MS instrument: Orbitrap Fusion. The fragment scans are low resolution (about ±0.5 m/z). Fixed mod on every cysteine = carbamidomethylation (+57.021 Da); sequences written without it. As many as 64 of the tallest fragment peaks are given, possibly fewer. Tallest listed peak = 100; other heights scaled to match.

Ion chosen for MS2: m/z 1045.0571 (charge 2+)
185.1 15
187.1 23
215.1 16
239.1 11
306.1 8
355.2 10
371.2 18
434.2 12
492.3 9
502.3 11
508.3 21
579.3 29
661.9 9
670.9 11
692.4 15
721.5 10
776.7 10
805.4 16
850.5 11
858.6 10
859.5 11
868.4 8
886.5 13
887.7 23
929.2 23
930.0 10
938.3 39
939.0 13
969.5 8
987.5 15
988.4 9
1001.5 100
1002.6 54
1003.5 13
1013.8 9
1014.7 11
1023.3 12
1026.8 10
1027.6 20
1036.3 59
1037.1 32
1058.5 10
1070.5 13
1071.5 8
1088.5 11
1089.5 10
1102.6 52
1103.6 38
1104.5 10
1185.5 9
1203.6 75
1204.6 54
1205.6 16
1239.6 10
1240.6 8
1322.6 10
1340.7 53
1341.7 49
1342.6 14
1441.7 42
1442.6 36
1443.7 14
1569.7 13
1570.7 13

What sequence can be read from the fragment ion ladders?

The 2+ precursor ion, m/z 1045.0571, has neutral mass 2088.100 Da.

In the y series, reading runs from the C-terminus and begins at water plus a proton (19.018):
y? 185.1: +166.1 = a stretch of undetermined residues
y? 371.2: +186.1 = a gap consistent with W, or A + D, or E + G, or S + V
y? 508.3: +137.1 = H
y? 579.3: +71.0 = A
y? 692.4: +113.1 = L/I
y? 805.4: +113.0 = L/I
y? 1001.5: +196.1 = a gap consistent with P + V
y? 1102.6: +101.1 = T
y? 1203.6: +101.0 = T
y? 1340.7: +137.1 = H
y? 1441.7: +101.0 = T
y? 1569.7: +128.0 = K/Q
Step from the last y ion to MH+: 519.4 = a stretch of undetermined residues

b ions, from the N-terminus, starting at a proton (1.007):
b2 215.1: +214.1 = a gap consistent with D + V, or L/I + T
b? 886.5: +671.4 = a stretch of undetermined residues
b? 987.5: +101.0 = T
b? 1088.5: +101.0 = T
b? 1185.5: +97.0 = P

The complement of y 1569.7 lies 305.3 from b 215.1: a stretch of undetermined residues
The complement of y 805.4 lies 99.2 from b 1185.5: V

From these steps alone: <gap 214.1><gap 305.3>(K/Q)THTTPVLLAH<gap 186.1><gap 166.1>. Each L may be isoleucine.

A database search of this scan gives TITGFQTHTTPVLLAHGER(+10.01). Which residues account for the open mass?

- TI: calculated 214.132, observed 214.1
- TGF: calculated 305.138, observed 305.3
- GE: calculated 186.064, observed 186.1
- R(+10.01): calculated 166.109, observed 166.1
Whole peptide: calculated 2088.099 Da, measured 2088.100.

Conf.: 0.99
Assignments:
| m/z | ion |
|---|---|
| 185.1 | y(1) |
| 187.1 | a(2) |
| 215.1 | b(2) |
| 355.2 | b(4)-18 |
| 371.2 | y(3) |
| 492.3 | a(5) |
| 502.3 | b(5)-18 |
| 508.3 | y(4) |
| 579.3 | y(5) |
| 670.9 | y(12)^2 |
| 692.4 | y(6) |
| 721.5 | y(13)^2 |
| 805.4 | y(7) |
| 868.4 | b(8)-18 |
| 886.5 | b(8) |
| 887.7 | y(16)^2 |
| 938.3 | y(17)^2 |
| 969.5 | b(9)-18 |
| 987.5 | b(9) |
| 988.4 | b(9) iso1 |
| 1001.5 | y(9) |
| 1002.6 | y(9) iso1 |
| 1036.3 | parent-18^2 |
| 1070.5 | b(10)-18 |
| 1088.5 | b(10) |
| 1089.5 | b(10) iso1 |
| 1102.6 | y(10) |
| 1103.6 | y(10) iso1 |
| 1185.5 | b(11) |
| 1203.6 | y(11) |
| 1204.6 | y(11) iso1 |
| 1340.7 | y(12) |
| 1341.7 | y(12) iso1 |
| 1441.7 | y(13) |
| 1442.6 | y(13) iso1 |
| 1569.7 | y(14) |
| 1570.7 | y(14) iso1 |